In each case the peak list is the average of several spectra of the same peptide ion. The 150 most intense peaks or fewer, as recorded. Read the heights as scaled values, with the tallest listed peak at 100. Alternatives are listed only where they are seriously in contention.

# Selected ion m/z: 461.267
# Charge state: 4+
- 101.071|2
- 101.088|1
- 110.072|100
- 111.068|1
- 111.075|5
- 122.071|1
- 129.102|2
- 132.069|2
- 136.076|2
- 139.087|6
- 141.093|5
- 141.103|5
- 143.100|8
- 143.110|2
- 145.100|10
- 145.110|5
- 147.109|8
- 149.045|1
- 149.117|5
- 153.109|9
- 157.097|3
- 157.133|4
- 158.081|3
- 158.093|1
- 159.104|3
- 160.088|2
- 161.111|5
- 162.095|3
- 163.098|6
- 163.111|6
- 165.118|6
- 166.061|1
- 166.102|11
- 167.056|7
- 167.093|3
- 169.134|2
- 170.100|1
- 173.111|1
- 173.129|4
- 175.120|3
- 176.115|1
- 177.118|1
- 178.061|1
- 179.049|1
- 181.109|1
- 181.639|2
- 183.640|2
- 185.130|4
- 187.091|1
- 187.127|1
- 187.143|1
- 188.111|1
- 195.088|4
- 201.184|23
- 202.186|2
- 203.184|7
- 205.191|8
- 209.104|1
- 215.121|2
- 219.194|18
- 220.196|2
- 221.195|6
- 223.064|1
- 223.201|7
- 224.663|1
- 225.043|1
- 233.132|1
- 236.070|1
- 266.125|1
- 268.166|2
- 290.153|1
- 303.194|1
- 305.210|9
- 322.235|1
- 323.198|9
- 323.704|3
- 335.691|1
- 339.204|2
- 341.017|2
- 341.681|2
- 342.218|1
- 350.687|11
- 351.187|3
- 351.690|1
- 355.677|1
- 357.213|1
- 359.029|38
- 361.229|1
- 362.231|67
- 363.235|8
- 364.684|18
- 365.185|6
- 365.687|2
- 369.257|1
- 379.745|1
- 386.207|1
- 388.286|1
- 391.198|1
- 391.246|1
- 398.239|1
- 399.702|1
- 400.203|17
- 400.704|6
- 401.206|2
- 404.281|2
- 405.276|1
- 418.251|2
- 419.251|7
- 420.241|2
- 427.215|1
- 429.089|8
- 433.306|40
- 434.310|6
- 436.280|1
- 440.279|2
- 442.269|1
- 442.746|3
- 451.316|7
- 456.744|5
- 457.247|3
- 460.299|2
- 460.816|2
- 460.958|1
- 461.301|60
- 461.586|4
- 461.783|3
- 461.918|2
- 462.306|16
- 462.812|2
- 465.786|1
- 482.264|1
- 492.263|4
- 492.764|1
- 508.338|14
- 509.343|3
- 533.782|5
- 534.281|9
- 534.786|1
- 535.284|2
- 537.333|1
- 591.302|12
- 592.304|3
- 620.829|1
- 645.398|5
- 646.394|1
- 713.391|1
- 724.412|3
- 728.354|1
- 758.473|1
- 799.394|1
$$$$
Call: (itraq8)-NDGHAIATIHGK(itraq8), 99%
Formula: C66[13C]14H132N24[15N]2O23 | Monoisotopic mass: 1841.0369 Da | Share of listed intensity explained: 37% | Species: Escherichia coli | Residues whose order the peaks leave open: none
Identified fragments: imm H (110.072) | imm H isotope (111.075) | internal GHA (266.125) | cleaved tag (305.210) | y3 2+ (323.198) | y3 2+ isotope (323.704) | b4-H2O 2+ (355.677) | internal AIAT (357.213) | b4 2+ (364.684) | b4 2+ isotope (365.185) | b4 2+ 2nd isotope (365.687) | y4 2+ (379.745) | b5-H2O 2+ (391.198) | b5 2+ (400.203) | b5 2+ isotope (400.704) | b5 2+ 2nd isotope (401.206) | b1 (419.251) | y1-H2O (433.306) | y1-H2O isotope (434.310) | y1 (451.316) | b6 2+ (456.744) | b6 2+ isotope (457.247) | y6 2+ (465.786) | b7 2+ (492.263) | b7 2+ isotope (492.764) | y2 (508.338) | y2 isotope (509.343) | b8-H2O 2+ (533.782) | b2 (534.281) | b2 isotope (535.284) | b3 (591.302) | b3 isotope (592.304) | y3 (645.398) | y3 isotope (646.394) | b4 (728.354) | y4 (758.473) | b5 (799.394)

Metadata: The biological source of the sample is Escherichia coli. Method used for fragmentation: HCD.